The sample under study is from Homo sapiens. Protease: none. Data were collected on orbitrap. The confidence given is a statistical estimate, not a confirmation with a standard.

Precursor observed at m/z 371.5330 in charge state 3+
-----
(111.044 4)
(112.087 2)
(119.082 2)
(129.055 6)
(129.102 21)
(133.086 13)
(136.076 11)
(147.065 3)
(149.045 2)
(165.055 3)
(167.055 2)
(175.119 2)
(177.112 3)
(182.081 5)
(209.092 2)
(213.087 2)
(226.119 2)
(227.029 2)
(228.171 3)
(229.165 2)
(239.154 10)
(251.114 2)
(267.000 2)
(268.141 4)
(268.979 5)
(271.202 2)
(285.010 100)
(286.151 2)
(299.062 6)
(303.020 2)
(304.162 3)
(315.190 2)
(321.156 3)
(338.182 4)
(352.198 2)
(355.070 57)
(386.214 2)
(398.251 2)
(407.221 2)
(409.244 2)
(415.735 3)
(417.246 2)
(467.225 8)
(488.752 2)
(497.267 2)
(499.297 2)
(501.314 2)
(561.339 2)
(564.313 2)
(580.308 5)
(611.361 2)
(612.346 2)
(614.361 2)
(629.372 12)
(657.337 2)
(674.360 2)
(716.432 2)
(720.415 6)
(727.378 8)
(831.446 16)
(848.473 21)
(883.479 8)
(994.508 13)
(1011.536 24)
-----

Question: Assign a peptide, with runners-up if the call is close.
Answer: TQRFLERY
Estimated probability: 99%

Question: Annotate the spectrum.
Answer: imm(R-NH3) (112.087); imm(Y) (136.076); y1+ (182.081); b2-NH3+ (213.087); y2-NH3+ (321.156); y2+ (338.182); b3+ (386.214); y3+ (467.225); y7-H2O++ (497.267); y4+ (580.308); y5+ (727.378); y6+ (883.479); y7-NH3+ (994.508); y7+ (1011.536)